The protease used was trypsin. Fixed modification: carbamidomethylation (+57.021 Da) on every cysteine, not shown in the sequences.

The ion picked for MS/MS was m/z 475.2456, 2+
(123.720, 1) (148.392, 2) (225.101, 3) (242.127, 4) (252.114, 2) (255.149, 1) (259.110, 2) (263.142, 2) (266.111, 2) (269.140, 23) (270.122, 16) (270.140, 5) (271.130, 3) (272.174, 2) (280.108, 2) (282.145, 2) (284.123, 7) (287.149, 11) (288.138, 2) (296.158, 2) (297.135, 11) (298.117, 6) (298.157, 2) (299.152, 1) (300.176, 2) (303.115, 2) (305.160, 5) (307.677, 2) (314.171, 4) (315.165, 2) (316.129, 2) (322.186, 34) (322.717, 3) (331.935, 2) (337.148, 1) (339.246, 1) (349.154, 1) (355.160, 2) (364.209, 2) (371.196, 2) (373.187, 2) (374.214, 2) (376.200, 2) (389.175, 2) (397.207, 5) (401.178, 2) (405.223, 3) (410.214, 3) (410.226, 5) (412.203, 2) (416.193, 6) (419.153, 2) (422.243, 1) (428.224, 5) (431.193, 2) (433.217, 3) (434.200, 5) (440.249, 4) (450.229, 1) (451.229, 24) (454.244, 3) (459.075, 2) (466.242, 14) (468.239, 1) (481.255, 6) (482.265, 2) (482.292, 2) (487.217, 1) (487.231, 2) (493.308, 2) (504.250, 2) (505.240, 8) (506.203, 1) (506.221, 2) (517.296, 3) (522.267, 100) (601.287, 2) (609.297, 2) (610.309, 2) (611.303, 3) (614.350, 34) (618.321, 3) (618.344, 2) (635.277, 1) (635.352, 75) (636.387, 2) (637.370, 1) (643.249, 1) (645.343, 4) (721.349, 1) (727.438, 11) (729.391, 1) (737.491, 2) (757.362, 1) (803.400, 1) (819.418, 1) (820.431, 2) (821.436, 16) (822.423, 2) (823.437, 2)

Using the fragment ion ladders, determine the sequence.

Charge 2+ and m/z 475.2456 put the neutral mass of the precursor at 948.477 Da.

Stepping through the y ions from the C-terminus, beginning from water plus a proton (19.018):
y2 322.186: +303.168 = possibly F + R (order not shown)
y3 451.229: +129.043 = E
y4 522.267: +71.038 = A
y5 635.352: +113.085 = L/I
y6 821.436: +186.084 = W
Taking the last y ion from MH+ leaves 128.05 = Q

What the steps support is QWLAE[gap 303.168]; they leave the rest open. L = Leu or Ile.

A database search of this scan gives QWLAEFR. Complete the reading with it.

FR weighs 303.170, for the gap of 303.168.
Peptide mass: 948.482 Da (calculated).

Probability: 99%
Interpreted peaks:
ion	m/z
y2+	322.186
y3+	451.229
y4+	522.267
y5+	635.352
y6+	821.436
b3+	428.224
y2-NH3+	305.160
y3-H2O+	433.217
y3-NH3+	434.200
y4-H2O+	504.250
y4-NH3+	505.240
y5-NH3+	618.321
b2-H2O+	297.135
b2-NH3+	298.117
b3-H2O+	410.214
b4-H2O+	481.255
b6-H2O+	757.362
a2+	287.149
p-H2O++	466.242
LAE-H2O internal	296.158
LAE internal	314.171